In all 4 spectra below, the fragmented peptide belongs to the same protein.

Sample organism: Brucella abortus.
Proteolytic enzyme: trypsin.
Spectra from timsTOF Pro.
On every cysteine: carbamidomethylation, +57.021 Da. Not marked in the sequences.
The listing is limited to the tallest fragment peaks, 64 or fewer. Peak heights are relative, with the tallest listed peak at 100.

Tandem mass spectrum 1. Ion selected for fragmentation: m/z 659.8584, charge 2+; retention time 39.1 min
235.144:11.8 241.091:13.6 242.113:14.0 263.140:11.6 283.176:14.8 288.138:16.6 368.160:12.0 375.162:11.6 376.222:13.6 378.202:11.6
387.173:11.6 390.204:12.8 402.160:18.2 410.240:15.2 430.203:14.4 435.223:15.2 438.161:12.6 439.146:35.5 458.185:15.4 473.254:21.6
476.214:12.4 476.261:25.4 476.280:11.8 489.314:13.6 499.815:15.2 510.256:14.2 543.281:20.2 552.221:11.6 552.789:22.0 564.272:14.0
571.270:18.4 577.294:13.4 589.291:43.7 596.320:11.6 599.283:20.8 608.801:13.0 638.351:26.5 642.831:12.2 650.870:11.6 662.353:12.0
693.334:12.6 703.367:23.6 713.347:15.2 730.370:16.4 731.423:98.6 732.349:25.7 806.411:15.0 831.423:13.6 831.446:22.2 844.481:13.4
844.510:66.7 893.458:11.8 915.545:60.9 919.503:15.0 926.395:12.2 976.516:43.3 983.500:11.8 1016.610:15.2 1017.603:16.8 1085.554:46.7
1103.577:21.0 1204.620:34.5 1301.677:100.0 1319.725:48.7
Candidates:
1. TNSTAIAALAVMR | very strong, 99%
Annotated peaks: 458.185 is b5-NH3, 476.261 is y4, 571.270 is b6-NH3, 713.347 is b8-NH3, 730.370 is b8, 731.423 is y7, 844.510 is y8, 915.545 is y9, 1016.610 is y10

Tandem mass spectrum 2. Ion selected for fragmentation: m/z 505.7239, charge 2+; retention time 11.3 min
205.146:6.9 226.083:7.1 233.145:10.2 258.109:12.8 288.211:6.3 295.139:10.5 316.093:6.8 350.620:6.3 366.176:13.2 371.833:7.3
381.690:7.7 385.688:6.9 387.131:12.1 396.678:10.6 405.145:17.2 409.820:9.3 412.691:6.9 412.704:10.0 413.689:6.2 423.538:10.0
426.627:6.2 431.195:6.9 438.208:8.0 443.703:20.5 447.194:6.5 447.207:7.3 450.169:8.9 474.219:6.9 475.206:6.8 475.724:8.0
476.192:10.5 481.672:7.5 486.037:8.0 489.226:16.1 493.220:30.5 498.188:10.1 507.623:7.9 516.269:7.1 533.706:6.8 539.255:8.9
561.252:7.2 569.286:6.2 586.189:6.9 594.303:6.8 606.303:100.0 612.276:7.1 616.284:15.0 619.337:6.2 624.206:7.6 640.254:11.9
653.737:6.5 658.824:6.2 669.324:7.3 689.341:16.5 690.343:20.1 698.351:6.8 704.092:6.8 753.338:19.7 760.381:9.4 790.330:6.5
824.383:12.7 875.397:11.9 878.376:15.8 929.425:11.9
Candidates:
1. ADAM[+15.9949]ICTGR | very strong, 99%
Annotated peaks: 258.109 is b3, 295.139 is y5-NH3 2+, 387.131 is b4-H2O, 405.145 is b4, 412.691 is y7 2+, 447.194 is int DAM[+15.9949]I, 475.206 is y4-H2O, 476.192 is y4-NH3, 493.220 is y4, 606.303 is y5, 689.341 is y6-CH4SO, 753.338 is y6, 760.381 is y7-CH4SO, 824.383 is y7

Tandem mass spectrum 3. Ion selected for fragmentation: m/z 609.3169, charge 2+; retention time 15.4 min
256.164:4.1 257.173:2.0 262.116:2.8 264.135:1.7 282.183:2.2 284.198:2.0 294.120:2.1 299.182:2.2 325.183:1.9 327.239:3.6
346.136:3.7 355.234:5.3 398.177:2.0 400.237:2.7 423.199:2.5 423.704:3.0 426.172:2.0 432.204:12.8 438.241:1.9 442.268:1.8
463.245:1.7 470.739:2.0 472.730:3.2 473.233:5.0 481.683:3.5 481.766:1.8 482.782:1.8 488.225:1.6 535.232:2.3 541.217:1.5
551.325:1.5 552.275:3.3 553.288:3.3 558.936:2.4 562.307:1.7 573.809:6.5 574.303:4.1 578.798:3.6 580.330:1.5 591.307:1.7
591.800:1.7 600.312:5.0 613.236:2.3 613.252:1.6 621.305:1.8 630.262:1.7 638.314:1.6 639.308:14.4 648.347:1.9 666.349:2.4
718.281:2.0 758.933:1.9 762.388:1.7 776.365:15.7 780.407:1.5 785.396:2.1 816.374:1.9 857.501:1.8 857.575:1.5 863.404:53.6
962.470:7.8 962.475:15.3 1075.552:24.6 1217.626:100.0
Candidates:
1. AALVSHSNFGSK | very strong, 99%
Annotated peaks: 256.164 is b3, 284.198 is int ALV, 327.239 is a4, 355.234 is b4, 423.199 is y8-H2O 2+, 426.172 is int SHSN, 432.204 is y8 2+, 438.241 is y4, 442.268 is b5, 472.730 is y9-H2O 2+, 473.233 is y9-NH3 2+, 552.275 is y5, 573.809 is y11 2+, 600.312 is precursor-H2O 2+, 621.305 is y6-H2O, 639.308 is y6, 648.347 is b7-H2O, 666.349 is b7, 762.388 is b8-H2O, 776.365 is y7, 780.407 is b8, 863.404 is y8, 962.470 is y9, 1075.552 is y10, 1217.626 is precursor

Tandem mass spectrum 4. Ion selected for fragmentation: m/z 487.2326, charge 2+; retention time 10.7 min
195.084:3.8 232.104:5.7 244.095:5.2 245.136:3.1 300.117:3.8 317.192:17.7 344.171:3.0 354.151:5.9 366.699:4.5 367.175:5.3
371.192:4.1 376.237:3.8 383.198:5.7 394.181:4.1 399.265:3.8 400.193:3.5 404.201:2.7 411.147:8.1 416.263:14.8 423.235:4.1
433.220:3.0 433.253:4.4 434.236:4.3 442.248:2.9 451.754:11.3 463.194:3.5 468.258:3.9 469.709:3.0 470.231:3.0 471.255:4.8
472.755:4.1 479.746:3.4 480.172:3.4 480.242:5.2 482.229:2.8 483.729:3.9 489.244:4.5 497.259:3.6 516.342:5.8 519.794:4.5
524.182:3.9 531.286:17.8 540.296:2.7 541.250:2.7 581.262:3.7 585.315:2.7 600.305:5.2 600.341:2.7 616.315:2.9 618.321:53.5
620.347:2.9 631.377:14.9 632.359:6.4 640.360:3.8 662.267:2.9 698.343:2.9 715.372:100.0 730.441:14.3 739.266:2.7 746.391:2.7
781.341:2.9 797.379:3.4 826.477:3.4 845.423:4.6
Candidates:
1. EEPSDVAAR | very strong, 99%
Annotated peaks: 300.117 is int PSD, 317.192 is y3, 416.263 is y4, 531.286 is y5, 600.305 is y6-H2O, 618.321 is y6, 698.343 is y7-NH3, 715.372 is y7, 781.341 is b8-H2O

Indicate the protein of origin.
MaeB, NADP-dependent malic enzyme (maeB, Q57DB2).

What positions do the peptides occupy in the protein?
ADAMICTGR (311-319), EEPSDVAAR (365-373), TNSTAIAALAVMR (544-556), AALVSHSNFGSK (639-650).

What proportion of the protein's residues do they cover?
Together they cover 43 out of 774 residues (6%).